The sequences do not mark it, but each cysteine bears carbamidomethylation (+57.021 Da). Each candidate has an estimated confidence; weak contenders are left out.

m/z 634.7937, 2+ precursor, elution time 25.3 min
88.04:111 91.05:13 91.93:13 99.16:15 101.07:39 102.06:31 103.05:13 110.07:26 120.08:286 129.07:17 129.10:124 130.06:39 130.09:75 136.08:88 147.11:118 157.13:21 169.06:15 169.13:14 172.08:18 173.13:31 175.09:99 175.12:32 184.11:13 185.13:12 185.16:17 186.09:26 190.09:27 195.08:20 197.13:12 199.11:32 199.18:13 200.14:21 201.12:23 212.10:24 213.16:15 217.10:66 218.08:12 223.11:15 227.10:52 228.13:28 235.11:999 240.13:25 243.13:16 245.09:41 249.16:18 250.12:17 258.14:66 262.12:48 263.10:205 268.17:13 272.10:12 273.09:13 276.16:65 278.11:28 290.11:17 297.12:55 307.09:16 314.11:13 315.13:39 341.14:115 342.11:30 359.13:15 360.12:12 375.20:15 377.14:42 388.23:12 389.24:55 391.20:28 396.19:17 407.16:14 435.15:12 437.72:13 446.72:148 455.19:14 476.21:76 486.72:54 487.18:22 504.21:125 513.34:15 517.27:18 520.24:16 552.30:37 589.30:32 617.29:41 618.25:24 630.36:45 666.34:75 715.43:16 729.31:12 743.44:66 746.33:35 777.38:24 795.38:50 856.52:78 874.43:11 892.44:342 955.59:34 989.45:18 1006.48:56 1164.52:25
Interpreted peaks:
88.04	a1
102.06	E immonium
120.08	F immonium
129.10	y1-H2O
130.09	y1-NH3
136.08	Y immonium
147.11	y1
184.11	int NP-CO
199.11	int PE-CO
212.10	int NP
227.10	int PE
235.11	a2
243.13	int IE
245.09	b2-H2O
250.12	int NY-CO
258.14	y2-H2O
262.12	int FN
263.10	b2
276.16	y2
278.11	int NY
341.14	int NPE
359.13	b3-H2O
360.12	b3-NH3
377.14	b3
389.24	y3
391.20	int NYI
407.16	int ENY
437.72	y7-H2O++
446.72	y7++
455.19	int NPEN
504.21	int PENY
520.24	int ENYI
552.30	y4
617.29	int PENYI
666.34	y5
746.33	int PENYIE
777.38	y6-H2O
795.38	y6
874.43	y7-H2O
892.44	y7
989.45	y8-NH3
1006.48	y8
Suggested sequence: DFNPENYIEK
Estimated confidence: near certain
Other possibilities: none found
PTMs: none
Chemical formula: C57H81N13O20
Calculated monoisotopic mass: 1267.5721 Da
Bonds covered: 8 of 9
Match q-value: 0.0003
Source protein: 3-oxoacyl-[acyl-carrier-protein] synthase 2 (fabF, F4LTK8)
Observed mass: 1267.573 Da
Probable co-eluting peptide: EGQVLLLENVR (2+, m/z 635.36): y1 175.12, b3 315.13, y3 388.23, y4 517.27, y5 630.36, y6 743.44, y7 856.52, y8 955.59

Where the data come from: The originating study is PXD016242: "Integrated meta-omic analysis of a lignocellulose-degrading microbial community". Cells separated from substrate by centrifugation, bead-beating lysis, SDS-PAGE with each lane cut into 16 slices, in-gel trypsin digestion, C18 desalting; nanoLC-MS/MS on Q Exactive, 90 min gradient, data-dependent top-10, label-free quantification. The proteins underwent trypsin digestion. The mass spectrometer used was Q Exactive, with HCD as the fragmentation method.